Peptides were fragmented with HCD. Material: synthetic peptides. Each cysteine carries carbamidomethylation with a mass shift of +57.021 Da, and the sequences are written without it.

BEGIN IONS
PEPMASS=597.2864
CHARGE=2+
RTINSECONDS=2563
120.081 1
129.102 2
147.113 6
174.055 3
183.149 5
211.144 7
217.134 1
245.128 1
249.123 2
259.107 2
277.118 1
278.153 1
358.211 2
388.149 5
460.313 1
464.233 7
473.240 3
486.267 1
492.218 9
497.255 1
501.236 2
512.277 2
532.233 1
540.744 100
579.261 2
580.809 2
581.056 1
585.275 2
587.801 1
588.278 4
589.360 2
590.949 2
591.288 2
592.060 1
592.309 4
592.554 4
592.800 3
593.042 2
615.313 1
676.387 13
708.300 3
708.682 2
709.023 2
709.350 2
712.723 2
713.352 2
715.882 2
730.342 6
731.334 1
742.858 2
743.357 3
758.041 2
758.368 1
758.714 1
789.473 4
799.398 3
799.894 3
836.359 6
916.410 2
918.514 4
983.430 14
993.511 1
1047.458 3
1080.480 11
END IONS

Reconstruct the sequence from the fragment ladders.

The precursor, m/z 597.2864 with charge state 2+, has neutral mass 1192.558 Da.

Here is the y series, read from the C-terminus and starting from water plus a proton (19.018):
y1 147.113: +128.095 = K
y2 278.153: +131.040 = M
y3 464.233: +186.080 = W
y4 579.261: +115.028 = D
y5 708.300: +129.039 = E
y6 836.359: +128.059 = Q
y7 983.430: +147.071 = F
y8 1080.480: +97.050 = P
Last y ion to whole peptide (MH+): 113.09 = L/I

b series, N-terminal end first, starting from the mass of a proton (1.007):
b2 211.144: +210.137 = a mass that would fit L/I + P
b3 358.211: +147.067 = F
b4 486.267: +128.056 = Q
b5 615.313: +129.046 = E
b6 730.342: +115.029 = D
b8 1047.458: +317.116 = a mass that would fit M + W
The gap from the last b ion to the whole peptide (MH+, less water) is 128.10, which corresponds to K

Match: IPFQEDWMK, calculated mass 1192.559 Da. The mass differences alone cannot distinguish L from I.

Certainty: 99%
Peak labels:
- 120.08: imm F
- 129.10: y1-18
- 147.11: y1
- 183.15: a2
- 211.14: b2
- 217.13: internal PF-28
- 245.13: internal PF
- 278.15: y2
- 358.21: b3
- 464.23: y3
- 486.27: b4
- 492.22: y7^2+
- 532.23: y8-17^2+
- 540.74: y8^2+
- 579.26: y4
- 588.28: prec-18^2+
- 615.31: b5
- 708.30: y5
- 730.34: b6
- 836.36: y6
- 983.43: y7
- 1047.46: b8
- 1080.48: y8